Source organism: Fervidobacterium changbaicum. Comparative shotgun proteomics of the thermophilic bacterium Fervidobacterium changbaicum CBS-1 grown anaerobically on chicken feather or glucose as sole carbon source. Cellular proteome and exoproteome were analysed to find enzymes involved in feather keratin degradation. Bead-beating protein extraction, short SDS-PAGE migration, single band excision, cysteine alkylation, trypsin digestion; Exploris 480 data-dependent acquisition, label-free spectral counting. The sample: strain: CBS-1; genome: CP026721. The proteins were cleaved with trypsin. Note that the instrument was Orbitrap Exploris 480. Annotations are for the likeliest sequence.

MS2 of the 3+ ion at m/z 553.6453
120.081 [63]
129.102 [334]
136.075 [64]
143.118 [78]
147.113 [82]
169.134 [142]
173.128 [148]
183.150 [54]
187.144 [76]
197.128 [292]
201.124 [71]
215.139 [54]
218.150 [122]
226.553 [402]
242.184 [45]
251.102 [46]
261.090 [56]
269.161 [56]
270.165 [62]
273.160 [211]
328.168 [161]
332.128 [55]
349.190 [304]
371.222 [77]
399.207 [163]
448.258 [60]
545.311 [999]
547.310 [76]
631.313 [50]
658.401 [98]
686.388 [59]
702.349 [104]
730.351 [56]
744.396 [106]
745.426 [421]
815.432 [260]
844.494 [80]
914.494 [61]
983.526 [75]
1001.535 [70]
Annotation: y1-H2O at 129.102, y1 at 147.113, internal-PV-CO at 169.134, internal-PV at 197.128, y2-NH3 at 201.124, y2 at 218.150, b2 at 242.184, internal-ME at 261.090, y5++ at 273.160, internal-PVM at 328.168, internal-MEA at 332.128, y3 at 349.190, internal-PVMA at 399.207, y4 at 448.258, y5 at 545.311, y6 at 658.401, b6 at 744.396, y7 at 745.426, b7 at 815.432, y8 at 844.494, b8 at 914.494, b9-H2O at 983.526, b9 at 1001.535
Candidate: IKEIMEAVSIPVMAK [0.99]
Mods: none
Molecular formula: C74H131N17O21S2
Calculated mass: 1657.9147 Da
Precursor error: -0.4 ppm
Backbone bonds with an ion: 10 of 14
Protein match: Pyridoxal 5'-phosphate synthase subunit PdxS (pdxS, A0ABX5QT63)
Protein's organism: Fervidobacterium changbaicum
Precursor neutral mass: 1657.914 Da
Order taken from the database: I1-K2, E3-E6